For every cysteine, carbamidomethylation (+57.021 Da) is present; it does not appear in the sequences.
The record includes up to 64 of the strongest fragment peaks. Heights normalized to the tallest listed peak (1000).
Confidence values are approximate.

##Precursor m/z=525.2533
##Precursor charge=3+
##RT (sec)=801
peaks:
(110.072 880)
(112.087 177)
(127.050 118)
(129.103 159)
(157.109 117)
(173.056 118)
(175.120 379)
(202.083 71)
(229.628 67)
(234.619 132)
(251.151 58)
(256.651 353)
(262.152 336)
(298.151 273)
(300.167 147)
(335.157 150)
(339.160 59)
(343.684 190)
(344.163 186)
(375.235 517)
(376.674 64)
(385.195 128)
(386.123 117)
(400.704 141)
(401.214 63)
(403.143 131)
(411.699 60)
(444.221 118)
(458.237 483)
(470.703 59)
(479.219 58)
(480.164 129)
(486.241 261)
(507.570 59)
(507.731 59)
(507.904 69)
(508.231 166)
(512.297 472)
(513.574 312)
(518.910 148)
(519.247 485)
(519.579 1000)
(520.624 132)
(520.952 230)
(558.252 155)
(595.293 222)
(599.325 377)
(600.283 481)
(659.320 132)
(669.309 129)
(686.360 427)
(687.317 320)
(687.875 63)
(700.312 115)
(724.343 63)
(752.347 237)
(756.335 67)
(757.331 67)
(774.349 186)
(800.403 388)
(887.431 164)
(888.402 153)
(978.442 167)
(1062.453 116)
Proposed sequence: RNNTNSSNSSHLSR
Assignment confidence: 99%
Modified residues: none
Molecular formula: C59H100N26O25
Explained intensity: 69%
Bond coverage: 11 of 13
Protein match: Semaphorin-6A (SEMA6A, Q9H2E6)
Neutral mass: 1572.738 Da
Order not shown by the fragments: R1-N3
Annotated peaks: imm. H = 110.072; imm. R-NH3 = 112.087; y1-H2O = 157.109; y1 = 175.120; internal NS = 202.083; b4-H2O++ = 234.619; internal HL = 251.151; y4++ = 256.651; y2 = 262.152; y5++ = 300.167; b6-H2O++ = 335.157; y6++ = 343.684; b6++ = 344.163; y3 = 375.235; b3 = 385.195; y7++ = 400.704; y8++ = 444.221; b4 = 486.241; y4 = 512.297; p-H2O+++ = 519.247; p-NH3+++ = 519.579; y5 = 599.325; b5 = 600.283; a6 = 659.320; b6-H2O = 669.309; y6 = 686.360; b6 = 687.317; b7-H2O = 756.335; b7-NH3 = 757.331; b7 = 774.349; y7 = 800.403; y8 = 887.431; b8 = 888.402; b10 = 1062.453

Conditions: The sample was sourced from Homo sapiens. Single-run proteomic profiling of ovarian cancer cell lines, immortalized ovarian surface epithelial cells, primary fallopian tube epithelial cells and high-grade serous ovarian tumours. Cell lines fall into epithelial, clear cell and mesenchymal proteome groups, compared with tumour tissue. Sample details: material: cell line; strain: IGROV1. Protease used: trypsin. Precursor fragmentation: HCD.